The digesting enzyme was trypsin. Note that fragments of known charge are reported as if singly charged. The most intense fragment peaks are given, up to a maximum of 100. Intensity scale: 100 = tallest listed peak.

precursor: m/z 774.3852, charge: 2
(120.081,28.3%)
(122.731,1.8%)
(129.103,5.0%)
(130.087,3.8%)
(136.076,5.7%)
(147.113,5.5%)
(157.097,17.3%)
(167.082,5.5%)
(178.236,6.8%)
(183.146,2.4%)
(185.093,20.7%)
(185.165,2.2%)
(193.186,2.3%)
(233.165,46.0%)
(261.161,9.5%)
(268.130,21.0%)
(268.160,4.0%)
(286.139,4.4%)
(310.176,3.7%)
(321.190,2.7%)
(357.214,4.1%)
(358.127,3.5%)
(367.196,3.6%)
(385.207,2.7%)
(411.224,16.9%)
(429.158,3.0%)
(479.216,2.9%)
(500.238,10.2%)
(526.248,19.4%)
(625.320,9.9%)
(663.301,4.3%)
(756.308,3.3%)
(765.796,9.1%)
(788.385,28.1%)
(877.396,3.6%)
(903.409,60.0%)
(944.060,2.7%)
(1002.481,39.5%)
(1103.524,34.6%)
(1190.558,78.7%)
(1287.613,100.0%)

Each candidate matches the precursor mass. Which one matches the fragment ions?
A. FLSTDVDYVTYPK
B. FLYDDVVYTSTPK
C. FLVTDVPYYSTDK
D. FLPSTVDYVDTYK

D, sequence FLPSTVDYVDTYK.

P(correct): 0.99
Fragment matches:
- 120.081: imm(F)
- 129.103: y1-18
- 130.087: y1-17
- 136.076: imm(Y)
- 147.113: y1
- 157.097: int PS-28
- 167.082: int PS-18
- 185.093: int PS
- 233.165: a2
- 261.161: b2
- 268.130: int PST-18
- 286.139: int PST
- 310.176: y2
- 385.207: int PSTV
- 411.224: y3
- 479.216: int TVDY
- 500.238: int PSTVD
- 526.248: y4
- 625.320: y5
- 663.301: int PSTVDY
- 788.385: y6
- 903.409: y7
- 1002.481: y8
- 1103.524: y9
- 1190.558: y10
- 1287.613: y11